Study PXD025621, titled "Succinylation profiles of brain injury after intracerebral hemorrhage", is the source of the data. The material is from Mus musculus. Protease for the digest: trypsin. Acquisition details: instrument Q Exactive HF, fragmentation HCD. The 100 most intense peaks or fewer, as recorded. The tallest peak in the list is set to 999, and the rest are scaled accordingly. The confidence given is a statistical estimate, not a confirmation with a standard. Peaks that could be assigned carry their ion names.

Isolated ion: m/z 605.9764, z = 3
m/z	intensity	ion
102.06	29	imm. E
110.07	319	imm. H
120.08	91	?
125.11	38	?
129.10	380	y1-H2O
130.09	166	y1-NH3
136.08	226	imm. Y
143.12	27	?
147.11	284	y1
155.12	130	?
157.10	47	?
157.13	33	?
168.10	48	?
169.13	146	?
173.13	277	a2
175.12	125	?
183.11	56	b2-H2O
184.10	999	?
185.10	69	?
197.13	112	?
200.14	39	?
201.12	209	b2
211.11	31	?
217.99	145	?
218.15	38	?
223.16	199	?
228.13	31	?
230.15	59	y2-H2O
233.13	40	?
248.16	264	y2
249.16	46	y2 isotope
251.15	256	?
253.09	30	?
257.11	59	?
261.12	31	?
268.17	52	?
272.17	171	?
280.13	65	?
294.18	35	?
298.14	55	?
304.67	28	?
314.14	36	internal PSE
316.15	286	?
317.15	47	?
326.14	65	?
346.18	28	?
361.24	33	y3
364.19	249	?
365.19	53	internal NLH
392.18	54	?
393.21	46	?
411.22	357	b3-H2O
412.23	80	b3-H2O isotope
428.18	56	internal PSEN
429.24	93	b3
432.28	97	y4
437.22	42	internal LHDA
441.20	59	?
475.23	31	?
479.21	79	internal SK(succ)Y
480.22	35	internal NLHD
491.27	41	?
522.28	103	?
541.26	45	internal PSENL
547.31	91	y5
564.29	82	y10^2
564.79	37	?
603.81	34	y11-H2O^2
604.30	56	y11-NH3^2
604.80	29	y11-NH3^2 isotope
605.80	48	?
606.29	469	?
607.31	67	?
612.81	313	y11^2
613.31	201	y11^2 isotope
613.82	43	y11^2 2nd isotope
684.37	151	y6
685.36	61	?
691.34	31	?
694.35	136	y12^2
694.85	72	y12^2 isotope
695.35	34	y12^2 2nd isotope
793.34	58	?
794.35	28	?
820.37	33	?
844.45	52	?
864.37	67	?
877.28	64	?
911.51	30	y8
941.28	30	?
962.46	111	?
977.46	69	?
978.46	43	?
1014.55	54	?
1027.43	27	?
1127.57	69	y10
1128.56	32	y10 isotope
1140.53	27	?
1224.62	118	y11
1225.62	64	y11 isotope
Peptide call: LSK(succ)YPSENLHDAITK (confidence 99%)
PTMs: succinylation on K3; Theoretical neutral mass: 1814.9050 Da; Mass error: +1.3 ppm; Share of listed intensity explained: 47%; Cleavages seen: 11 of 14; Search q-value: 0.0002; Protein match: von Willebrand factor A domain-containing protein 8 (Vwa8, Q8CC88); Residues: 668-682; Taxon: Mus musculus; Order taken from the database: L1-S2, S6-E7, N8-L9